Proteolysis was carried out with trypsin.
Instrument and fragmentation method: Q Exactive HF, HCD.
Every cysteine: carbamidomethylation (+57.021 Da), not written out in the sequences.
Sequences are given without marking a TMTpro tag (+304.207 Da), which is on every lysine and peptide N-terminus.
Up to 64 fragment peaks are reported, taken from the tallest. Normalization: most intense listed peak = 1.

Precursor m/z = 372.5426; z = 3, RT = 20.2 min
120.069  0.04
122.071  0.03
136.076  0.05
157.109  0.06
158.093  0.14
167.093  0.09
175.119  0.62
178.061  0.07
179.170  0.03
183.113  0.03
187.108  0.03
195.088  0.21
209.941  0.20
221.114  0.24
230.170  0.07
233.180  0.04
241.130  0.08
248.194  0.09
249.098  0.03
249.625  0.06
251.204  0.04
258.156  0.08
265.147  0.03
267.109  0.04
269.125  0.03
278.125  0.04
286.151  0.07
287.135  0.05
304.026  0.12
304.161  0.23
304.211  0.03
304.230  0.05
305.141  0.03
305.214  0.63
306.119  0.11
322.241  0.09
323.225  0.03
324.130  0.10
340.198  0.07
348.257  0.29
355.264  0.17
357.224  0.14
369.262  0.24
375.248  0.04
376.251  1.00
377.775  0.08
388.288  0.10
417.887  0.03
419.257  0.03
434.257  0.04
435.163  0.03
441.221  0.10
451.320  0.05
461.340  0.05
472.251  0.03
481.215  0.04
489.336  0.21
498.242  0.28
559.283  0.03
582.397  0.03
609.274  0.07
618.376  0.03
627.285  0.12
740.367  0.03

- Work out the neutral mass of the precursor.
  Neutral mass: 1114.606 Da; formula: (m/z − 1.00728) × 3.

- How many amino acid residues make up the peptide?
  7 amino acid residues.

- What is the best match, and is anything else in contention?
  ALEGHER (99%)

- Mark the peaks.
  y1 (175.12); y2 (304.16); y3 (441.22); y3²⁺ (221.11); y4 (498.24); y4²⁺ (249.63); y5 (627.29); y6 (740.37); b1 (376.25); b2 (489.34); b3 (618.38); y1-H2O (157.11); y1-NH3 (158.09); y2-H2O (286.15); y2-NH3 (287.14); y4-NH3 (481.22); y5-H2O (609.27); y5-H2O²⁺ (305.14); a1 (348.26); a2 (461.34); GH-CO internal (167.09); GH internal (195.09); HE-H2O internal (249.10); HE internal (267.11); EGH-H2O internal (306.12); EGH internal (324.13); whole tag (305.21)

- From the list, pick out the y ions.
  y1, y2, y3, y4, y5 and y6.

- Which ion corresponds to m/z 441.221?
  That peak, m/z 441.221, is y3: the last 3 residues (HER), charge 1+.

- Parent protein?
  E3 ubiquitin-protein ligase synoviolin (Syvn1, A6HZC0), residues 512 to 518.

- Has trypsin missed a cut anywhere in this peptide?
  It has none.